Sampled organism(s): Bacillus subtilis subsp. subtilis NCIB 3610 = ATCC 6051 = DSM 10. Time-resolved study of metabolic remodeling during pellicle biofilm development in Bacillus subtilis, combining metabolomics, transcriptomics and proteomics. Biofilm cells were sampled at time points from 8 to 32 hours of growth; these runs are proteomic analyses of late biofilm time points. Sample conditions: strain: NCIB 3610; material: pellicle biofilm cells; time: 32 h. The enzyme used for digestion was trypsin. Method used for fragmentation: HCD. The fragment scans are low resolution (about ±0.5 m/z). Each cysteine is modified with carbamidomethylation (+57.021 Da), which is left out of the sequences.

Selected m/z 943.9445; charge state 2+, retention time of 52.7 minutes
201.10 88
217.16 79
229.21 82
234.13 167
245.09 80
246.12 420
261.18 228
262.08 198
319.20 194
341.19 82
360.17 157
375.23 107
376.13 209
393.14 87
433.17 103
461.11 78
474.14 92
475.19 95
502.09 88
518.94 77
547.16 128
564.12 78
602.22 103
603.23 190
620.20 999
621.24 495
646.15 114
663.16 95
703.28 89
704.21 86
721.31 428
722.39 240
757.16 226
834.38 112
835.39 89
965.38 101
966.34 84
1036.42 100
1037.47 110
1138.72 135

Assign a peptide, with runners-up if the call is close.
MNFGNVSTAMITPFDNK
Posterior probability: 99%
Other contenders: nothing close

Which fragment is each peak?
261.18 (y2); 620.20 (y5); 721.31 (y6); 834.38 (y7); 965.38 (y8); 1036.42 (y9); 518.94 (y9++); 246.12 (b2); 393.14 (b3); 564.12 (b5); 663.16 (b6); 602.22 (y5-H2O); 603.23 (y5-NH3); 703.28 (y6-H2O); 474.14 (y8-H2O++); 375.23 (b3-H2O); 433.17 (b4-NH3); 547.16 (b5-NH3); 646.15 (b6-NH3); 376.13 (y3 or b3-NH3); 621.24 (y5 isotope); 722.39 (y6 isotope)

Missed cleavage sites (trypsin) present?
Missed cleavages: none.